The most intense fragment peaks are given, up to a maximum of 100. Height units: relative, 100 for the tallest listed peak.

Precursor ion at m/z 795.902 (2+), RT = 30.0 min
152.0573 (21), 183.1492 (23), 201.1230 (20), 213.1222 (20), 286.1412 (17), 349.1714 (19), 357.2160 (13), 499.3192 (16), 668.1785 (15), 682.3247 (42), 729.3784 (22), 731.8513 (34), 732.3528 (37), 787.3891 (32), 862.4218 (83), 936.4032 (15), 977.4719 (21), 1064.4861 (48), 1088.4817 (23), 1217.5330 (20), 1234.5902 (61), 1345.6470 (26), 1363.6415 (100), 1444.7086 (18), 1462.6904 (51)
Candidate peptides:
1) KVEGISDIRDESDK 99%
Chemical formula: C65H111N19O27; Monoisotopic mass: 1589.7897 Da; Matched intensity: 81%; Bonds covered: 8 of 13; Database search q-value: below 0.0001; Protein's organism: Cupriavidus metallidurans; Stretches of unproven order: G4-I5, I8-E11, S12-D13
Ions assigned:
  201.1230 IS internal
  286.1412 VEG internal
  349.1714 y3
  357.2160 b3
  682.3247 y12(2+)
  729.3784 b7
  731.8513 y13(2+)
  732.3528 y13(2+) iso1
  787.3891 precursor-NH3(2+)
  862.4218 y7
  977.4719 y8
  1064.4861 y9
  1234.5902 y11
  1345.6470 y12-H2O
  1363.6415 y12
  1444.7086 b13
  1462.6904 y13

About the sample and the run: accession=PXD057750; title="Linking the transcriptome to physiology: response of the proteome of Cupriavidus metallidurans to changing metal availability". Species sampled: Cupriavidus metallidurans CH34. The proteins had been digested by trypsin. Measured on Orbitrap Exploris 480 (HCD).